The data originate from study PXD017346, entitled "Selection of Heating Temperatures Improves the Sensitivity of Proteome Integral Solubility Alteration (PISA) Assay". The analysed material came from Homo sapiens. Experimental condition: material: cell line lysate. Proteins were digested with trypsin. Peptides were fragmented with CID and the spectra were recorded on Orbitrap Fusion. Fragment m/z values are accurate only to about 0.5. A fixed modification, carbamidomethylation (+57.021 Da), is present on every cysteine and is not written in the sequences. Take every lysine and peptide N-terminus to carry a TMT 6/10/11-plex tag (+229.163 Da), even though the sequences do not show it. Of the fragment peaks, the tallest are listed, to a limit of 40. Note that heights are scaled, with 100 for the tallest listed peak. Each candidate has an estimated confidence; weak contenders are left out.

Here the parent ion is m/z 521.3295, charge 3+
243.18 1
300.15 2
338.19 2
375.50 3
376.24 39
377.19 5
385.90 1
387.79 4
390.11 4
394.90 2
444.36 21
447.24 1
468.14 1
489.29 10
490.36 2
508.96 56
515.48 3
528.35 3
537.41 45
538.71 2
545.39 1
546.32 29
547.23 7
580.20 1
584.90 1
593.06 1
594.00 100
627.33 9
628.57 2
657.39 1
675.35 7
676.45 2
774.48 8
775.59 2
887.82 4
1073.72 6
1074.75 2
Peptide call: GQLVFLEGLK, confident
Modifications: only the fixed ones; Calculated mass: 1560.9645 Da; Matched intensity: 92%; Bond coverage: 6 of 9; Species: Homo sapiens; Measured neutral mass: 1560.967 Da; Order not fixed by the main ion series: G1-V4
Peak labels: {"y1": 376.24, "y1 iso1": 377.19, "b5^2": 387.79, "y5^2": 394.90, "b6^2": 444.36, "y2": 489.29, "y2 iso1": 490.36, "b7^2": 508.96, "precursor-H2O^3": 515.48, "b8^2": 537.41, "y3": 546.32, "y3 iso1": 547.23, "b9^2": 594.00, "b4": 627.33, "y4": 675.35, "y4 iso1": 676.45, "b5": 774.48, "b5 iso1": 775.59, "b8": 1073.72, "b8 iso1": 1074.75}